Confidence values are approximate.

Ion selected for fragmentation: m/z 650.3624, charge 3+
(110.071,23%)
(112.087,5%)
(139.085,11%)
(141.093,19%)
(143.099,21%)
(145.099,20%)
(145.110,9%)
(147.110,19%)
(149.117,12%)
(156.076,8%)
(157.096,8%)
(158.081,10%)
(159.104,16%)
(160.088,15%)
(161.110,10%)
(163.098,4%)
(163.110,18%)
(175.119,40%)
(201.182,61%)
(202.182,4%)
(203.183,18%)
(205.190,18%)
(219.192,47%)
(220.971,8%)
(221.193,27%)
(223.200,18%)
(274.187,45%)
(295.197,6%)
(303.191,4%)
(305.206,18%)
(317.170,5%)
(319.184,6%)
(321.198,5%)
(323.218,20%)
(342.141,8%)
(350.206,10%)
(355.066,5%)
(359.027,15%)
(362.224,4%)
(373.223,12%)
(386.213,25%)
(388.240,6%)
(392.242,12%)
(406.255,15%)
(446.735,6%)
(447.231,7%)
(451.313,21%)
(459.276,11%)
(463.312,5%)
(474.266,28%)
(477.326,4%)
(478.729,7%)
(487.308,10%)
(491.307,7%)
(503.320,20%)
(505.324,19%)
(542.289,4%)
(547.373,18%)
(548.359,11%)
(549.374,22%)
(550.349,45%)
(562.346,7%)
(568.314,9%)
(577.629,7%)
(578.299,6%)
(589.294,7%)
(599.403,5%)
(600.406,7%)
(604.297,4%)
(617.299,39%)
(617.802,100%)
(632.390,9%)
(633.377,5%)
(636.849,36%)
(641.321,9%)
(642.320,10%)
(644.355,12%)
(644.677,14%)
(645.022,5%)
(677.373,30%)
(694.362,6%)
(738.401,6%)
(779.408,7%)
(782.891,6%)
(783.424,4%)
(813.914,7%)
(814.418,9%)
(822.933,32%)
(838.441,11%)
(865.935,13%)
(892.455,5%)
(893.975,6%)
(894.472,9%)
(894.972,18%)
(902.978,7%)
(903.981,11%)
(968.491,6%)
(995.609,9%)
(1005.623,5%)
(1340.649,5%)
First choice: (+304.21)-SVADHNK(+304.21)DAEVR [99%]
Molecular formula: C68[13C]14H137N25[15N]2O27
Matched intensity: 22%
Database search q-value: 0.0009
Taxon: Penaeus vannamei
Observed mass: 1948.065 Da
Fragment annotation:
* 110.071 = immonium H
* 112.087 = immonium R-17
* 175.119 = y1
* 274.187 = y2
* 392.242 = b1
* 463.312 = a2
* 474.266 = y4
* 491.307 = b2
* 562.346 = b3
* 568.314 = y7(2+)
* 589.294 = y5
* 636.849 = y8(2+)
* 644.355 = precursor-18(3+)
* 644.677 = precursor-17(3+)
* 677.373 = b4
* 694.362 = y9(2+)
* 738.401 = b8(2+)
* 779.408 = y11(2+)
* 814.418 = b5
* 838.441 = b10(2+)

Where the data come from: Origin (species): Penaeus vannamei. Sample details: material: hepatopancreas; treatment: white spot syndrome virus infection; time: 12 h post infection. Enzyme used for proteolysis: trypsin. Source instrument: Q Exactive HF.